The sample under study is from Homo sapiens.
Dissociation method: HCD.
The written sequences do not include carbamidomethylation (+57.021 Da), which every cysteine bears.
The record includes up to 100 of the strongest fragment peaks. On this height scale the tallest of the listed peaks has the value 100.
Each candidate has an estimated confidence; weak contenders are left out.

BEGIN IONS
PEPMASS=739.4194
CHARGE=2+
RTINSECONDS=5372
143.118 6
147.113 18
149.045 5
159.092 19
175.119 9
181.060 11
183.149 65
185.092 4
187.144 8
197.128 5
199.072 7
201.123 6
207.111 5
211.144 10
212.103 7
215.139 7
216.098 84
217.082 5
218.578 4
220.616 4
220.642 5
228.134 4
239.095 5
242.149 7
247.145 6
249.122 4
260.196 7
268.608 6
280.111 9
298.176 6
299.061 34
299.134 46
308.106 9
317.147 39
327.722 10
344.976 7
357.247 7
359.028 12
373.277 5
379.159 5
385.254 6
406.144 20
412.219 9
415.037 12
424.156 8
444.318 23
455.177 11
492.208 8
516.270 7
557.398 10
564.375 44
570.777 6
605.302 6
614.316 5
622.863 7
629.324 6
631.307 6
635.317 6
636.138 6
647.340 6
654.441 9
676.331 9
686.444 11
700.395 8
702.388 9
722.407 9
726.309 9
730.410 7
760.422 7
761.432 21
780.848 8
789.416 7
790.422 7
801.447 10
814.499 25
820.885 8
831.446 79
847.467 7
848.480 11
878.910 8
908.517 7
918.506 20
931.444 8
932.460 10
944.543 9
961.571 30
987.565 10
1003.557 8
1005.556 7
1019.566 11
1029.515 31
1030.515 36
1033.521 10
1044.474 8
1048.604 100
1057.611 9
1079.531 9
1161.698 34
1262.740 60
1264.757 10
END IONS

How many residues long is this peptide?
Number of residues: 13.

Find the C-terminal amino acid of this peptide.
Lysine, i.e. K.

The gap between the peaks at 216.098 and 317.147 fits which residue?
The gap is 101.049, which matches threonine (T), residue mass 101.048.

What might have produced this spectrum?
1) SQTLSFQEIALLK	almost certain

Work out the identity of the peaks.
1048.604 is y9, 216.098 is b2, 1262.740 is y11, 299.134 is b3-H2O, 317.147 is b3, 1161.698 is y10, 961.571 is y8, 814.499 is y7, 444.318 is y4, 147.113 is y1, 686.444 is y6, 557.398 is y5, 412.219 is b4-H2O, 944.543 is y8-NH3, 492.208 is SFQE internal, 260.196 is y2, 199.072 is b2-NH3, 622.863 is y11-H2O++, 730.410 is parent-H2O++, 373.277 is y3